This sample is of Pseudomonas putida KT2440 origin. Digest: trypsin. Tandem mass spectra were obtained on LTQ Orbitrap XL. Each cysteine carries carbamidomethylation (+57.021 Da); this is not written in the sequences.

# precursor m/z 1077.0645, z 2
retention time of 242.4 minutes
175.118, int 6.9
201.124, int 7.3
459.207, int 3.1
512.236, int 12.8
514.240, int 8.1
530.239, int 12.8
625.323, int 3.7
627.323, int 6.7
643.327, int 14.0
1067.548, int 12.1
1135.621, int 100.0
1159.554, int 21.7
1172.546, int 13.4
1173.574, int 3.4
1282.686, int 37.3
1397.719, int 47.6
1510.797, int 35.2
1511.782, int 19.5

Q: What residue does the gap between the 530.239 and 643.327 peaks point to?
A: The observed gap, 113.088, agrees with the residue mass of leucine or isoleucine (L/I), 113.084.

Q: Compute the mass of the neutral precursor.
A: (m/z − 1.00728) × 2 = 2152.114 Da.

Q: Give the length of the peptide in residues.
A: 20 residues in total.

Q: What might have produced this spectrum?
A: SLEEALLDFPGAAIVISHDR
Est. probability: 99%

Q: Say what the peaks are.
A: y1 (175.118) | b2 (201.124) | b4 (459.207) | b5-H2O (512.236) | y4 (514.240) | b5 (530.239) | b6-H2O (625.323) | y5 (627.323) | b6 (643.327) | y11 (1135.621) | y12 (1282.686) | y13 (1397.719) | y14 (1510.797)

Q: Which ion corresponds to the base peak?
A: m/z 1135.621 is assigned as y11, that is, the last 11 residues (PGAAIVISHDR), charge 1+.

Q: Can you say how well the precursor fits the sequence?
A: The expected m/z is 1077.0655, making the error -0.9 ppm.

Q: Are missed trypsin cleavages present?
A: None.

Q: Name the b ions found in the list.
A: b2, b4, b5 and b6.